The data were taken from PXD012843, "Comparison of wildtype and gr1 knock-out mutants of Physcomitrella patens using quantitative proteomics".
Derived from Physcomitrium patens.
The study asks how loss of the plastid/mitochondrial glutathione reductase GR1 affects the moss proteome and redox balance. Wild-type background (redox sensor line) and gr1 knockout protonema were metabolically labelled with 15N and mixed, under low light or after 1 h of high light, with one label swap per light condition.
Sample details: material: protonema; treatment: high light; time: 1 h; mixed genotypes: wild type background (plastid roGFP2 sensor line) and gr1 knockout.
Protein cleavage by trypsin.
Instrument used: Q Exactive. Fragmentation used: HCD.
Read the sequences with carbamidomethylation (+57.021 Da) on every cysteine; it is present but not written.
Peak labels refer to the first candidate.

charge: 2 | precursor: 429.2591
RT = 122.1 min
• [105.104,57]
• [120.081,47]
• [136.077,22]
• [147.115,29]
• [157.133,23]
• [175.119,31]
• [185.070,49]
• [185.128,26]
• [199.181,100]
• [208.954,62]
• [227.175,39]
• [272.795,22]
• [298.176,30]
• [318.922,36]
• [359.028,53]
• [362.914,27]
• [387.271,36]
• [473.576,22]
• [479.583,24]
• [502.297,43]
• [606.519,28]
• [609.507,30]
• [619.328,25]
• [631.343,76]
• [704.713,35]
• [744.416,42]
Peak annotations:
mz,ion
175.119,y1 +R
387.271,y3 +LV
502.297,y4 +D
631.343,y5 +E
744.416,y6 +L
227.175,b2 +LL
199.181,a2
Assignment: LLEDLVR (tentative); LLEDIVR (tentative)